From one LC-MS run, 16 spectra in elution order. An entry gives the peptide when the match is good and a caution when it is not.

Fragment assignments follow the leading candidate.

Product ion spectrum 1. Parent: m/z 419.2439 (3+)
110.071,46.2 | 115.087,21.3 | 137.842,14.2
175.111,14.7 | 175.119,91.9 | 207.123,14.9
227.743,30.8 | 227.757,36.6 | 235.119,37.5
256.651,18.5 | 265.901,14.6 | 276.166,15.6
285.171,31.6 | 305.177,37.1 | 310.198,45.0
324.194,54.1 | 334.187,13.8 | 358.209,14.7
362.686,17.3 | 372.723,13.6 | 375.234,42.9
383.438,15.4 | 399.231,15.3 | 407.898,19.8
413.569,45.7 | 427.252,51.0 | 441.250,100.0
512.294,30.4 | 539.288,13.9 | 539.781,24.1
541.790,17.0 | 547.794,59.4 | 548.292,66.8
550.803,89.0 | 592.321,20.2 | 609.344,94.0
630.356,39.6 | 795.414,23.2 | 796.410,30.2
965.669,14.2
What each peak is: {"Imm-H": 110.071, "y(1)": 175.119, "PH-CO internal": 207.123, "PH internal": 235.119, "y(4)²⁺": 256.651, "y(2)": 276.166, "y(5)²⁺": 305.177, "b(3)²⁺": 324.194, "PHV internal": 334.187, "y(3)-NH3": 358.209, "b(4)²⁺": 372.723, "y(3)": 375.234, "precursor-NH3³⁺": 413.569, "b(5)²⁺": 441.250, "y(4)": 512.294, "y(5)-NH3": 592.321, "y(5)": 609.344, "b(3)-NH3": 630.356, "y(7)": 795.414}
ID: (tmtpro)-RGEPHVTR
Conf.: very strong
Precursor error: -1.5 ppm; Observed mass: 1254.710 Da

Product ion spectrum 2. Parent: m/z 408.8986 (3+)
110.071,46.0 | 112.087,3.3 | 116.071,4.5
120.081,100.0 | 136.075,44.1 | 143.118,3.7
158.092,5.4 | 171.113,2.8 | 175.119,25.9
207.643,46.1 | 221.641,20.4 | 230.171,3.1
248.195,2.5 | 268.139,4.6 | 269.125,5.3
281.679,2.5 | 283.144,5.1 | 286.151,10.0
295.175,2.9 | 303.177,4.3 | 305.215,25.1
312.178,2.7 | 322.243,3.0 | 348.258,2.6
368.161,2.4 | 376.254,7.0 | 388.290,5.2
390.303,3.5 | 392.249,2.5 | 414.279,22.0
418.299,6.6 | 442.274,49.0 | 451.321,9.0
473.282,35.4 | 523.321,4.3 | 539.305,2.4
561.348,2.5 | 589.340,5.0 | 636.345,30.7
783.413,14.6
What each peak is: {"Imm-H": 110.071, "Imm-R-NH3": 112.087, "Imm-F": 120.081, "Imm-Y": 136.075, "GI-CO internal": 143.118, "y(1)-NH3": 158.092, "GI internal": 171.113, "y(1)": 175.119, "b(1)²⁺": 221.641, "y(2)-NH3": 286.151, "b(2)²⁺": 295.175, "y(2)": 303.177, "whole tag": 305.215, "FYG internal": 368.161, "a(1)": 414.279, "b(1)": 442.274, "y(4)": 473.282, "a(2)": 561.348, "b(2)": 589.340, "y(5)": 636.345, "y(6)": 783.413}
ID: (tmtpro)-HFYGIQR
Conf.: very strong
Precursor error: +0.3 ppm; Protein: Mitochondrial inner membrane protease subunit 1 (IMMP1L, Q96LU5); Protein positions: 59-65; Observed mass: 1223.674 Da

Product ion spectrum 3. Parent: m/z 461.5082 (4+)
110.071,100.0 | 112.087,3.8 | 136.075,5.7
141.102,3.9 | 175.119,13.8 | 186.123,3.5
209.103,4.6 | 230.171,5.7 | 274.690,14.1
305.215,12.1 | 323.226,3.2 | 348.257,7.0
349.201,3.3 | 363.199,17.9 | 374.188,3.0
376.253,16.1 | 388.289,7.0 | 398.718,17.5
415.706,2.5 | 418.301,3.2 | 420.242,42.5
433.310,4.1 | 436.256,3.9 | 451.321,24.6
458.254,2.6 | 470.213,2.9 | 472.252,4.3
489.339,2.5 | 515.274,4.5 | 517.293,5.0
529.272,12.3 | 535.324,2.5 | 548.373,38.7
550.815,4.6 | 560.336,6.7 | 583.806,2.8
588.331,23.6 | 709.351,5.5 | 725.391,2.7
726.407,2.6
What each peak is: {"Imm-H": 110.071, "AH internal": 209.103, "y(2)²⁺": 274.690, "whole tag": 305.215, "b(4)²⁺": 363.199, "b(5)²⁺": 398.718, "b(1)": 420.242, "y(1)-H2O": 433.310, "y(1)": 451.321, "HAFN internal": 470.213, "b(6)²⁺": 472.252, "b(2)": 517.293, "b(7)²⁺": 529.272, "y(2)": 548.373, "y(7)-H2O²⁺": 550.815, "a(3)": 560.336, "b(3)": 588.331, "b(4)": 725.391}
ID: (tmtpro)-DPAHAFNHTPK(tmtpro)
Conf.: very strong
Precursor error: +0.2 ppm; Protein: Sickle tail protein homolog (KIAA1217, Q5T5P2); Protein positions: 265-275; Observed mass: 1842.004 Da

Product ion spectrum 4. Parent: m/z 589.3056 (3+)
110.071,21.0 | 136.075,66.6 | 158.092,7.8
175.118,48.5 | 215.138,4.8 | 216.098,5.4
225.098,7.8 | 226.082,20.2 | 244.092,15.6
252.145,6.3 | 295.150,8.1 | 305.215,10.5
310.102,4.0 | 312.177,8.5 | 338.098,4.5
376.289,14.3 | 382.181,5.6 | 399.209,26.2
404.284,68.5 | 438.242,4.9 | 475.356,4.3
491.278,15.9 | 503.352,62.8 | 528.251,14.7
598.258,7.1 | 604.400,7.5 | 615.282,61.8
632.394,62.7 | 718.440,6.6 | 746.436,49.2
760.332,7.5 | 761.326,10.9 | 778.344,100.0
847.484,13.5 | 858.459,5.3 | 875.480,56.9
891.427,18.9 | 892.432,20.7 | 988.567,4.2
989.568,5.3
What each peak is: {"Imm-H": 110.071, "Imm-Y": 136.075, "y(1)-NH3": 158.092, "y(1)": 175.118, "EN-CO internal": 216.098, "SH internal": 225.098, "EN-H2O internal": 226.082, "EN internal": 244.092, "y(2)-NH3": 295.150, "whole tag": 305.215, "y(2)": 312.177, "a(1)": 376.289, "y(3)-NH3": 382.181, "y(3)": 399.209, "b(1)": 404.284, "a(2)": 475.356, "b(2)": 503.352, "y(4)": 528.251, "y(5)-NH3": 598.258, "a(3)": 604.400, "y(5)": 615.282, "b(3)": 632.394, "a(4)": 718.440, "b(4)": 746.436, "y(6)-H2O": 760.332, "y(6)-NH3": 761.326, "y(6)": 778.344, "a(5)": 847.484, "b(5)-NH3": 858.459, "b(5)": 875.480, "y(7)": 891.427, "y(7) 13C": 892.432, "b(6)": 988.567, "b(6) 13C": 989.568}
ID: (tmtpro)-VVENEIYSESHR
Conf.: very strong
Precursor error: -1.0 ppm; Protein: RCC1-like G exchanging factor-like protein (RCC1L, Q96I51); Protein positions: 210-221; Observed mass: 1764.895 Da

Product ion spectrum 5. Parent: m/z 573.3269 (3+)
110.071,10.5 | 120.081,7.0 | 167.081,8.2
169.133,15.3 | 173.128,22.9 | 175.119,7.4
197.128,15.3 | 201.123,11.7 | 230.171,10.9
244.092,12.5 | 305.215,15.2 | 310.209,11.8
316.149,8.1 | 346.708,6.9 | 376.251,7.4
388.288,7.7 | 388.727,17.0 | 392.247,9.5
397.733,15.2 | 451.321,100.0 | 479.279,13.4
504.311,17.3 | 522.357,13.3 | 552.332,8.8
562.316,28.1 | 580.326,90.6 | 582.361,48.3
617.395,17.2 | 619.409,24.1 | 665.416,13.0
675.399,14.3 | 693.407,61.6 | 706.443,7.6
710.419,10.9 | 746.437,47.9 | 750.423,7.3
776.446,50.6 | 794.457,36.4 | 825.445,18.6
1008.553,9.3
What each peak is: {"TV-CO internal": 173.128, "TV internal": 201.123, "DQ internal": 244.092, "whole tag": 305.215, "TVD internal": 316.149, "b(1)": 392.247, "y(1)": 451.321, "b(2)": 479.279, "a(3)": 552.332, "b(3)-H2O": 562.316, "b(3)": 580.326, "y(2)": 582.361, "a(4)": 665.416, "b(4)-H2O": 675.399, "b(4)": 693.407, "y(3)": 710.419, "b(5)-H2O": 776.446, "b(5)": 794.457, "y(4)": 825.445, "b(7)": 1008.553}
ID: (tmtpro)-SSTITVDQMK(tmtpro)
Conf.: very strong
Precursor error: +0.7 ppm; Protein: Programmed cell death protein 4 (PDCD4, Q53EL6); Protein positions: 393-402; Observed mass: 1716.959 Da
Probable second peptide in the scan: (tmtpro)-AQLEPVASPAK(tmtpro) [z=3] - b(2) 504.311, y(2) 522.357, b(3) 617.395, y(3) 619.409, y(4) 706.443, b(4) 746.437

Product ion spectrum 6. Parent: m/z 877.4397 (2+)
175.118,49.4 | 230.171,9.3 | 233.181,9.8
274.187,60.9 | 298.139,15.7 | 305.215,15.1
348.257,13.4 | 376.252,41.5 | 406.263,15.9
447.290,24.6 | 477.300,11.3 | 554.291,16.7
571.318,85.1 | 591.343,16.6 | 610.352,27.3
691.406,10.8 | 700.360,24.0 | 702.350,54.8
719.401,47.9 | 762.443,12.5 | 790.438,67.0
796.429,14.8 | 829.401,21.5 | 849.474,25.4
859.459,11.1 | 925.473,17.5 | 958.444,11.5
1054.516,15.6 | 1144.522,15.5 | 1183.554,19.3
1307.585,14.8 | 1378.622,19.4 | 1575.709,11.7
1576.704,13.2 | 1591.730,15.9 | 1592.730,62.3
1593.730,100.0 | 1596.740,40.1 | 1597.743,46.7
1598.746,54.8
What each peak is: {"y(1)": 175.118, "y(2)": 274.187, "EPA internal": 298.139, "whole tag": 305.215, "a(1)": 348.257, "b(1)": 376.252, "b(2)": 447.290, "y(5)-NH3": 554.291, "y(5)": 571.318, "b(3)": 610.352, "y(6)": 700.360, "b(4)": 796.429, "y(7)": 829.401, "b(5)": 925.473, "y(8)": 958.444, "b(6)": 1054.516, "y(9)": 1144.522, "b(7)": 1183.554, "y(10)": 1307.585, "y(11)": 1378.622}
ID: (tmtpro)-AAYWEEEPAEVR
Conf.: very strong
Precursor error: +0.3 ppm; Protein: SEC23-interacting protein (SEC23IP, Q9Y6Y8); Protein positions: 330-341; Observed mass: 1752.865 Da

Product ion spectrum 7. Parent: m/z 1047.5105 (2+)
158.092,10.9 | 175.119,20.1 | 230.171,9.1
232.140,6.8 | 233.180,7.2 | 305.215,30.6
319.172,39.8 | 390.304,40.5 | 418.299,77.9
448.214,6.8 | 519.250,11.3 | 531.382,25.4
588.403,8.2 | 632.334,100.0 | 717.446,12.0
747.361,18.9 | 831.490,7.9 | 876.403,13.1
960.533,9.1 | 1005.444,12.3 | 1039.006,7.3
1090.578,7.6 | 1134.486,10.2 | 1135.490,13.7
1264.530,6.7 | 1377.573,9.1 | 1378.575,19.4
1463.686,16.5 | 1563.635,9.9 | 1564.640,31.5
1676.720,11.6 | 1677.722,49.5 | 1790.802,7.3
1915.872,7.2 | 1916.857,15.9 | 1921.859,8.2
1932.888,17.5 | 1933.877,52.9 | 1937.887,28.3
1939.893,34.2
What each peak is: {"y(1)-NH3": 158.092, "y(1)": 175.119, "y(2)": 232.140, "whole tag": 305.215, "y(3)": 319.172, "a(1)": 390.304, "b(1)": 418.299, "y(4)": 448.214, "y(5)": 519.250, "b(2)": 531.382, "b(3)": 588.403, "y(6)": 632.334, "b(4)": 717.446, "y(7)": 747.361, "b(5)": 831.490, "y(8)": 876.403, "b(6)": 960.533, "y(9)": 1005.444, "y(10)": 1134.486, "y(10) 13C": 1135.490, "y(12)": 1377.573, "y(14)": 1563.635, "y(15)": 1676.720}
ID: (tmtpro)-ILGENEEEEDLAESGR
Conf.: very strong
Precursor error: -1.0 ppm; Protein: Probable RNA-binding protein 19 (RBM19, Q9Y4C8); Protein positions: 388-403; Observed mass: 2093.006 Da

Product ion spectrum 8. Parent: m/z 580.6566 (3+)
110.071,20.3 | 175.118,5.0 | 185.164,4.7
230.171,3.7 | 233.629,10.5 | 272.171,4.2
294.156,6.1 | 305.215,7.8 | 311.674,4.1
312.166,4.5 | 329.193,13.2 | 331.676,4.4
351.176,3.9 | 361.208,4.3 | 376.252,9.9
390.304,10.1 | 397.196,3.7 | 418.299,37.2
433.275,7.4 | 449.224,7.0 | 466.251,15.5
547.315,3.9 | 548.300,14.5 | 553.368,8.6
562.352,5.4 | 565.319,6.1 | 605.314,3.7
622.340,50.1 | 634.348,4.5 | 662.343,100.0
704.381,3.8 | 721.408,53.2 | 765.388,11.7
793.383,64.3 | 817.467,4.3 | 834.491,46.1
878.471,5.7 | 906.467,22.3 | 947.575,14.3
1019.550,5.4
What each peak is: {"whole tag": 305.215, "b(4)": 721.408, "y(7)": 793.383, "b(5)": 834.491, "y(8)": 906.467, "b(6)": 947.575, "y(9)": 1019.550}
ID: (tmtpro)-DLSTLLTMFGLPQ
Conf.: moderate
Observed mass: 1738.948 Da

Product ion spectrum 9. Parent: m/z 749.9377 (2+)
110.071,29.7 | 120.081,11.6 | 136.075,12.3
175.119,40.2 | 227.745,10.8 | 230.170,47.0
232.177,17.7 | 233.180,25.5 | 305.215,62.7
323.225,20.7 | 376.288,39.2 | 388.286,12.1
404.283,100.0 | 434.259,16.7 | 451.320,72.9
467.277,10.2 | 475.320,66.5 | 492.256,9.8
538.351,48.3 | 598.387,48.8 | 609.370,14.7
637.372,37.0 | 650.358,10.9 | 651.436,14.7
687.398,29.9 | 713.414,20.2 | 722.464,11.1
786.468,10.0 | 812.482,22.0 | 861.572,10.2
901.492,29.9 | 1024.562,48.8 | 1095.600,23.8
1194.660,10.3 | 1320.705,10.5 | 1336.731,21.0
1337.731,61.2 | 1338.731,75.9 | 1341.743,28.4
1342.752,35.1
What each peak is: {"Imm-F": 120.081, "whole tag": 305.215, "a(1)": 376.288, "b(1)": 404.283, "y(1)": 451.320, "b(2)": 475.320, "y(2)": 598.387, "b(4)": 687.398, "y(3)": 713.414, "b(5)": 786.468, "y(4)": 812.482, "b(6)": 901.492, "y(6)": 1024.562, "y(7)": 1095.600}
ID: (tmtpro)-VAPDVDFK(tmtpro)
Conf.: very strong
Precursor error: -5.3 ppm; Protein: Aminoacylase-1 (ACY1, Q03154); Protein positions: 277-284; Observed mass: 1497.861 Da

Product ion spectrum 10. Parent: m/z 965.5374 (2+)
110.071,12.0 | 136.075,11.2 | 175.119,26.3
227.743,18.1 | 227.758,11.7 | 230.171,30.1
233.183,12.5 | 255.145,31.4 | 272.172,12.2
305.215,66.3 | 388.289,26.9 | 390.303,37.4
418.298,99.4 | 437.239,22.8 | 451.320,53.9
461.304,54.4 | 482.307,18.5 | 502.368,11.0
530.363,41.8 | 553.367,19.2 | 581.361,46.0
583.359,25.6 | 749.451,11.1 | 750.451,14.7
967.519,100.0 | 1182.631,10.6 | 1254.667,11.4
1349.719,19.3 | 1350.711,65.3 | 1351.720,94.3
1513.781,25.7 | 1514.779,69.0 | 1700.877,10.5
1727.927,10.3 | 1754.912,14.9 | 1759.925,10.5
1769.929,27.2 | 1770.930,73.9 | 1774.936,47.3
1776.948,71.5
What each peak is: {"Imm-Y": 136.075, "y(1)": 175.119, "y(2)-NH3": 255.145, "y(2)": 272.172, "whole tag": 305.215, "a(1)": 390.303, "b(1)": 418.298, "y(4)": 482.307, "a(2)": 553.367, "b(2)": 581.361, "y(5)": 583.359, "b(4)": 749.451, "y(12)": 1349.719}
ID: (tmtpro)-LYPAVNQQETPLPR
Conf.: very strong
Precursor error: -2.2 ppm; Protein: Ran-binding protein 10 (RANBP10, Q6VN20); Protein positions: 42-55; Observed mass: 1929.060 Da

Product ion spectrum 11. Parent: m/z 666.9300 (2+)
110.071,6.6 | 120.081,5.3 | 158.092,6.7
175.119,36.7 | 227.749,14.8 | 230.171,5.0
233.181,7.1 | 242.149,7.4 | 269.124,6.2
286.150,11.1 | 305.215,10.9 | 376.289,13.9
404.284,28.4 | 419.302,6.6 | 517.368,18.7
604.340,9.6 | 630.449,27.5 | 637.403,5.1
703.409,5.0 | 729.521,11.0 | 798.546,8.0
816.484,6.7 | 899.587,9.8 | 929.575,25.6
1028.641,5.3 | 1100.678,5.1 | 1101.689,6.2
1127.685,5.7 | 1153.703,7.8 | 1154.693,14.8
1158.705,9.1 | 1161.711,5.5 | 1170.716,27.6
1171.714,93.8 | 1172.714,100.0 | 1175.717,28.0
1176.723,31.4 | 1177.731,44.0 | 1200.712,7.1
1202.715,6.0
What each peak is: {"y(1)-NH3": 158.092, "y(1)": 175.119, "y(2)-NH3": 286.150, "whole tag": 305.215, "a(1)": 376.289, "b(1)": 404.284, "b(2)": 517.368, "y(5)": 604.340, "b(3)": 630.449, "y(6)": 703.409, "b(4)": 729.521, "b(5)-H2O": 798.546, "y(7)": 816.484, "b(6)-H2O": 899.587, "y(8)": 929.575}
ID: (tmtpro)-VLLVSTLQR
Conf.: very strong
Precursor error: -0.5 ppm; Protein: Tectonin beta-propeller repeat-containing protein 2 (TECPR2, O15040); Protein positions: 184-192; Observed mass: 1331.845 Da

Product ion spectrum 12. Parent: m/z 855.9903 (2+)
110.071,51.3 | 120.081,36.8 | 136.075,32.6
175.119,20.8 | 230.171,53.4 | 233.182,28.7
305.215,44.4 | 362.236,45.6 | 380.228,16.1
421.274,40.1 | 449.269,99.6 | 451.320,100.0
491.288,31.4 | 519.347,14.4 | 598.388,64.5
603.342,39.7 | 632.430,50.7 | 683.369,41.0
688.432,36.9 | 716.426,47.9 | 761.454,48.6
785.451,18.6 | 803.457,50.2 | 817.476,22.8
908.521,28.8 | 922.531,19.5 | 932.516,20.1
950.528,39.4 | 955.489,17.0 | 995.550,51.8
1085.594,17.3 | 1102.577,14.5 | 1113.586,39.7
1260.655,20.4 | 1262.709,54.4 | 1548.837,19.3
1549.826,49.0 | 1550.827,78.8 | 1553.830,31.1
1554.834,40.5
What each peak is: {"Imm-F": 120.081, "Imm-Y": 136.075, "whole tag": 305.215, "b(1)": 362.236, "a(2)": 421.274, "b(2)": 449.269, "y(1)": 451.320, "y(2)": 598.388, "b(4)": 603.342, "a(5)": 688.432, "b(5)": 716.426, "y(3)": 761.454, "b(6)-H2O": 785.451, "b(6)": 803.457, "y(4)": 908.521, "a(7)": 922.531, "b(7)-H2O": 932.516, "b(7)": 950.528, "y(5)": 995.550, "a(8)": 1085.594, "b(8)": 1113.586, "b(9)": 1260.655, "y(8)": 1262.709}
ID: (tmtpro)-GSPGLSFYFK(tmtpro)
Conf.: very strong
Precursor error: +1.3 ppm; Protein: Beta-mannosidase (MANBA, O00462); Protein positions: 335-344; Observed mass: 1709.966 Da

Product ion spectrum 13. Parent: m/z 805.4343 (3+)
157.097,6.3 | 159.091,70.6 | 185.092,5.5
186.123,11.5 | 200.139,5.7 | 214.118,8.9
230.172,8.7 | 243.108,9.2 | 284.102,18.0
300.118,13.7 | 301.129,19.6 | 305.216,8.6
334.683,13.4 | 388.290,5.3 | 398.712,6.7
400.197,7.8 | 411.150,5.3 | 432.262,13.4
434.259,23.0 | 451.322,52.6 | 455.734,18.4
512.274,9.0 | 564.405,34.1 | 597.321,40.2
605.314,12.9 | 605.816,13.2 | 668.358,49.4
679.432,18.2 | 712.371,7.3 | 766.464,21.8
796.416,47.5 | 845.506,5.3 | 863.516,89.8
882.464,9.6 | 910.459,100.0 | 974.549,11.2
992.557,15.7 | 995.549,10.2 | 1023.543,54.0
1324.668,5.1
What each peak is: {"PS-CO internal": 157.097, "Imm-W": 159.091, "PS internal": 185.092, "NV-CO internal": 186.123, "NV internal": 214.118, "QN internal": 243.108, "PSD internal": 300.118, "WN internal": 301.129, "whole tag": 305.216, "WNV internal": 400.197, "y(5)²⁺": 432.262, "b(1)": 434.259, "y(1)": 451.322, "y(2)": 564.405, "b(2)": 597.321, "b(3)": 668.358, "y(3)": 679.432, "y(4)": 766.464, "b(4)": 796.416, "y(5)-H2O": 845.506, "y(5)": 863.516, "a(5)": 882.464, "b(5)": 910.459, "y(6)-H2O": 974.549, "y(6)": 992.557, "a(6)": 995.549, "b(6)": 1023.543}
ID: (tmtpro)-EYAQNIWNVEPSDLK(tmtpro)
Conf.: very strong
Precursor error: +1.5 ppm; Protein: Glycogen phosphorylase, liver form (PYGL, P06737); Protein positions: 820-834; Observed mass: 2413.281 Da

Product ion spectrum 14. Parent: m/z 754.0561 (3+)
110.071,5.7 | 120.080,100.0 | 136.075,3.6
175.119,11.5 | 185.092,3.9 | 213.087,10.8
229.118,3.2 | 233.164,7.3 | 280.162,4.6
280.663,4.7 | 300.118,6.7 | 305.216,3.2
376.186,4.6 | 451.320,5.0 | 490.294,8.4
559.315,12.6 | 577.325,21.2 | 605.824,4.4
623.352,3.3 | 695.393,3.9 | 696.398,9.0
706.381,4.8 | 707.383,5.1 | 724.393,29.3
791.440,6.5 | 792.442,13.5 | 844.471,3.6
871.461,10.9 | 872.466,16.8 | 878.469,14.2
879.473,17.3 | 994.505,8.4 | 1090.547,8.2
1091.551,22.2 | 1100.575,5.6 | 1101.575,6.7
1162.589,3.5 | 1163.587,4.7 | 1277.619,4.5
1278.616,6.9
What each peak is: {"Imm-F": 120.080, "Imm-Y": 136.075, "y(1)": 175.119, "SP internal": 185.092, "PD internal": 213.087, "ID internal": 229.118, "PDS internal": 300.118, "whole tag": 305.216, "FID internal": 376.186, "b(2)": 490.294, "b(3)-H2O": 559.315, "b(3)": 577.325, "y(5)": 623.352, "a(4)": 696.398, "b(4)-H2O": 706.381, "b(4)": 724.393, "y(7)": 791.440, "b(5)": 871.461, "y(8)": 878.469, "y(10)": 1090.547}
ID: (tmtpro)-GQSFFIDAPDSPATLAYR
Conf.: very strong
Precursor error: -1.4 ppm; Protein: Cytosolic Fe-S cluster assembly factor NUBP1 (NUBP1, P53384); Protein positions: 280-297; Observed mass: 2259.146 Da

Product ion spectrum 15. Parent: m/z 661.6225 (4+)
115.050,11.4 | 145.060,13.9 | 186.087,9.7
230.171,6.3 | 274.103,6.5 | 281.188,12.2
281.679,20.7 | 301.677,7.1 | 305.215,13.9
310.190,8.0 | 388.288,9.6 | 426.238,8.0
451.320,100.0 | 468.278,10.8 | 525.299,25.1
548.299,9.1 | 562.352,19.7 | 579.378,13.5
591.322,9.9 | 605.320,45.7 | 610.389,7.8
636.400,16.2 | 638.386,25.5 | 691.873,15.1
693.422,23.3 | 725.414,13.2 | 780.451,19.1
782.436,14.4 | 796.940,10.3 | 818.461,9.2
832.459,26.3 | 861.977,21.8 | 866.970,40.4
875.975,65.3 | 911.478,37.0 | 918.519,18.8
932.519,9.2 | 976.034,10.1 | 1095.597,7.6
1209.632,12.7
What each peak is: {"GG internal": 115.050, "SG internal": 145.060, "GQ internal": 186.087, "SGE internal": 274.103, "y(2)-NH3²⁺": 281.679, "whole tag": 305.215, "y(3)-NH3²⁺": 310.190, "y(1)": 451.320, "b(1)": 468.278, "b(2)": 525.299, "y(2)-NH3": 562.352, "y(2)": 579.378, "a(3)": 610.389, "y(3)": 636.400, "b(3)": 638.386, "b(10)²⁺": 691.873, "y(4)": 693.422, "b(4)": 725.414, "y(5)": 780.451, "b(5)": 782.436, "b(12)²⁺": 796.940, "b(13)²⁺": 832.459, "b(14)-H2O²⁺": 866.970, "b(14)²⁺": 875.975, "b(6)": 911.478, "b(15)²⁺": 932.519, "b(16)²⁺": 976.034, "b(8)": 1095.597}
ID: (tmtpro)-YGISGELAMRPLASLSGGQK(tmtpro)
Conf.: very strong
Precursor error: -3.9 ppm; Protein: ATP-binding cassette sub-family F member 3 (ABCF3, Q9NUQ8); Protein positions: 597-616; Observed mass: 2642.461 Da

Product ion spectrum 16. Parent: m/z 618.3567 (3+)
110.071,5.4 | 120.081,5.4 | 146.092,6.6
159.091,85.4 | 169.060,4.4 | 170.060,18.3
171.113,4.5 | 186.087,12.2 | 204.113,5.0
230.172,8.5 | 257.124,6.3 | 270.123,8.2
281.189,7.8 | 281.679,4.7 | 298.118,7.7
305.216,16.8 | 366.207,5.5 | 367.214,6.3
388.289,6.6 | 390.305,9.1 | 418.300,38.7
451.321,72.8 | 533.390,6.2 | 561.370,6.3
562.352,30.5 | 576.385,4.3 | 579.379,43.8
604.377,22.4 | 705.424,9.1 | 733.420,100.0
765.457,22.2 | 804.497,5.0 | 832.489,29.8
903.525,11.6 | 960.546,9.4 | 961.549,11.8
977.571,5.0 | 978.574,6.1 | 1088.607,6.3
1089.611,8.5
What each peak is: {"Imm-W": 159.091, "VA internal": 171.113, "GQ internal": 186.087, "AGQ internal": 257.124, "y(2)-NH3²⁺": 281.679, "whole tag": 305.216, "a(1)": 390.305, "b(1)": 418.300, "y(1)": 451.321, "y(2)-H2O": 561.370, "y(2)-NH3": 562.352, "a(2)": 576.385, "y(2)": 579.379, "b(2)": 604.377, "a(3)": 705.424, "b(3)": 733.420, "y(3)": 765.457, "a(4)": 804.497, "b(4)": 832.489, "b(5)": 903.525, "b(6)": 960.546, "b(7)": 1088.607, "b(7) 13C": 1089.611}
ID: (tmtpro)-LWEVAGQWQK(tmtpro)
Conf.: very strong
Precursor error: -0.5 ppm; Protein: Protein phosphatase 1F (PPM1F, P49593); Protein positions: 133-142; Observed mass: 1852.048 Da

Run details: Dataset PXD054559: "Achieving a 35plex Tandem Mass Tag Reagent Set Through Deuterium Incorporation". The sample was taken from Homo sapiens. Proteins were digested with trypsin. How were the ions fragmented? By HCD.